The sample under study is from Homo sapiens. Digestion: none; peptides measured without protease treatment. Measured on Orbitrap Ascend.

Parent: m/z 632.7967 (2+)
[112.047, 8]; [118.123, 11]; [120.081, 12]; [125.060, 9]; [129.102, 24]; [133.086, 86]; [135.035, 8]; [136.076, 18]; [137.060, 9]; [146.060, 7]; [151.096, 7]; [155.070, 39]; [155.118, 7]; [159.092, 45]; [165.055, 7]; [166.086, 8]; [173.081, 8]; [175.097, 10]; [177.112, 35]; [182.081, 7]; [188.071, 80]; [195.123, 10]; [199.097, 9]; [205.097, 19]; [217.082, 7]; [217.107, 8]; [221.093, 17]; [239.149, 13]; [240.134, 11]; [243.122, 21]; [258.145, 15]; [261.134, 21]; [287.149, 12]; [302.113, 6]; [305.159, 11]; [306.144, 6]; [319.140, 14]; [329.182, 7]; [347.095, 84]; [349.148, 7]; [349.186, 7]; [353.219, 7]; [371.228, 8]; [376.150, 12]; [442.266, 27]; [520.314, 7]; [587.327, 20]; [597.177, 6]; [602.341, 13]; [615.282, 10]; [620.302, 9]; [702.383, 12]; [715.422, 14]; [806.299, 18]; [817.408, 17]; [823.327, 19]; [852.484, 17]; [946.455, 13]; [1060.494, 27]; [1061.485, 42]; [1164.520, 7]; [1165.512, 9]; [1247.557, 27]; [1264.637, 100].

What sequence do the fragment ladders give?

For the precursor at m/z 632.7967 in charge state 2+, the neutral mass is 1263.579 Da.

The y series is read from the C-terminus and starts from water plus a proton (19.018):
y1 205.097: +186.079 = W
y2 319.140: +114.043 = N
y? 823.327: +504.187 = residues not identified by this step
Last y -> MH+ (whole peptide): 441.26 = residues not identified by this step

b ions read from the N-terminal end; the starting point is a proton (1.007):
b2 258.145: +257.138 = a gap (could be E + K, or R + T, in either order)
b3 371.228: +113.083 = L/I
b4 442.266: +71.038 = A
b6 702.383: +260.117 = a gap (could be L/I + M(+15.99), or P + Y, in either order)
b7 817.408: +115.025 = D
b8 946.455: +129.047 = E
b9 1060.494: +114.039 = N
The whole peptide (MH+ - H2O) lies 186.08 above the last b ion, matching W

Reading, N- to C-terminus: [gap 257.138]LA[gap 260.117]DENW (unresolved stretches are given as masses). L = Leu or Ile.

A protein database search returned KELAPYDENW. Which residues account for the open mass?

Gap 257.138 -> KE (257.138)
Gap 260.117 -> PY (260.116)
The peptide's calculated mass is 1263.577 Da.

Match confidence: very strong
Fragment assignments: 136.076 is imm(Y), 159.092 is imm(W), 205.097 is y1, 240.134 is b2-H2O, 258.145 is b2, 302.113 is y2-NH3, 319.140 is y2, 353.219 is b3-H2O, 371.228 is b3, 376.150 is PYD internal, 442.266 is b4, 702.383 is b6, 806.299 is y6-NH3, 817.408 is b7, 823.327 is y6, 946.455 is b8, 1060.494 is b9